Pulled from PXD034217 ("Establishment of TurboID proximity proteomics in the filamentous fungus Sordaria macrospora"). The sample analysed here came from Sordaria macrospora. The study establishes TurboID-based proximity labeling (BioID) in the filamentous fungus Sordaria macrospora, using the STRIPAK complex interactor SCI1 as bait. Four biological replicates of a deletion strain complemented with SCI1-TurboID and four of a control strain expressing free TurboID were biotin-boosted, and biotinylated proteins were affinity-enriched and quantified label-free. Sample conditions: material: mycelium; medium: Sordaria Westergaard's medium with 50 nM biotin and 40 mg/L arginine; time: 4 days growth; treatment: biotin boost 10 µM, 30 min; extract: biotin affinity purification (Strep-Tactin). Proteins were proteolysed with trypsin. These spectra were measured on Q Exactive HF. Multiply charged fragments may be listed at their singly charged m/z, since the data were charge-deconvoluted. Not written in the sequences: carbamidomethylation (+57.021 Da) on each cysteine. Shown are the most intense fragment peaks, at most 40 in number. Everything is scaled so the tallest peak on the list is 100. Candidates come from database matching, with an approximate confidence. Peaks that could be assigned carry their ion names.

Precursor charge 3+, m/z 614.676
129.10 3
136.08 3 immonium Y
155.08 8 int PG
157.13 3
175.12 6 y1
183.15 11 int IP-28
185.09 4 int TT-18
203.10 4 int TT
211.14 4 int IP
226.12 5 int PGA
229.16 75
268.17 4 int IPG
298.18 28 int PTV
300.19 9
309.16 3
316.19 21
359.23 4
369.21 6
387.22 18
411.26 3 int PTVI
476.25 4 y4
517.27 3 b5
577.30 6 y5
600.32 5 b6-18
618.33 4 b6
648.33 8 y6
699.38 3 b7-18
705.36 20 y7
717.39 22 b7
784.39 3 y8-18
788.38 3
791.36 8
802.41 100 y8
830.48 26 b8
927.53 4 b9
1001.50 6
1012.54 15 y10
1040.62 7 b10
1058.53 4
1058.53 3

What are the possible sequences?
KAGYPTVIPIPGATTAER
How sure: 0.99

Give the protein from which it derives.
NADP-dependent oxidoreductase domain-containing protein (SMACR_00518, A0A8S9A5I5), residues 272 to 289; it is shared, with other genes numbering 1.

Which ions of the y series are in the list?
y1, y4, y5, y6, y7, y8 and y10.